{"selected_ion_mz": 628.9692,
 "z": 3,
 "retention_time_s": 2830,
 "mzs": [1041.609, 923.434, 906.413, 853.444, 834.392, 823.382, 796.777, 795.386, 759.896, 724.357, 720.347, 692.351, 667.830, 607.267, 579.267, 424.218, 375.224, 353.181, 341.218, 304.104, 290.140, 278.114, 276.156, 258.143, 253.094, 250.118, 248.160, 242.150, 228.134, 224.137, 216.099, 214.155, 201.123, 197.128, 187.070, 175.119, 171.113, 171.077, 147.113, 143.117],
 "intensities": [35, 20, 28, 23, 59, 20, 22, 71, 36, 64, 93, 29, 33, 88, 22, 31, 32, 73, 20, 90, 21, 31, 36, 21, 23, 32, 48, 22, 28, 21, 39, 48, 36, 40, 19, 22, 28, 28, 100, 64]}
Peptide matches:
  [Carbamidomethyl]-MRDFINQQADAYVEK | 0.70
Measured neutral mass: 1883.886 Da
Ion assignments: 147.113 (y(1)); 720.347 (b(5)); 607.267 (b(4)); 795.386 (y(7)); 724.357 (y(6)); 834.392 (b(6)); 276.156 (y(2)); 375.224 (y(3)); 692.351 (a(5)); 906.413 (y(8)-NH3); 579.267 (a(4)); 258.143 (y(2)-H2O); 923.434 (y(8))

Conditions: Taxon: Bos taurus. The sample: material: anterior pituitary; time: 21 weeks of age. Proteolysis was carried out with trypsin. Which instrument and fragmentation? Q Exactive HF and HCD.